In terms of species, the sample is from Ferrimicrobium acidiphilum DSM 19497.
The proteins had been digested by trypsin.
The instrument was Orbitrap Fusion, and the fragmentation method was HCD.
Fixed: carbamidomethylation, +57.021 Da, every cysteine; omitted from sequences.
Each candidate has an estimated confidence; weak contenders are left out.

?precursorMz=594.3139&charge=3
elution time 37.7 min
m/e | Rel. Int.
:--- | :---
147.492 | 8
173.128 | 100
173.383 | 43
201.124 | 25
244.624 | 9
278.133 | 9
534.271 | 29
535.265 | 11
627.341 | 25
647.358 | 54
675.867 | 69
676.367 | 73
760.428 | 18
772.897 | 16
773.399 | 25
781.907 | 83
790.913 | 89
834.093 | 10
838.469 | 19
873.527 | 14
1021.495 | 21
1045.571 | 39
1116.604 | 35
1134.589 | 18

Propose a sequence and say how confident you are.
SIETPHAGDLLLEMVR (prob. 99%)

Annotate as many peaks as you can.
a2	173.13
b2	201.12
y4	534.27
y11^2	627.34
y5	647.36
y12^2	675.87
y12^2 isotope	676.37
y14-H2O^2	781.91
y14^2	790.91
y7	873.53
b10	1021.50
y9	1045.57
y10	1116.60
b11	1134.59

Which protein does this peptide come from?
pH-gated potassium channel KcsA (kcsA, A0A0D8FR60), residues 239 to 254.

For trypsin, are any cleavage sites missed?
There are none.

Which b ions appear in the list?
b2, b10 and b11.

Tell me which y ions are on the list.
y4, y5, y7, y9, y10, y11, y12 and y14.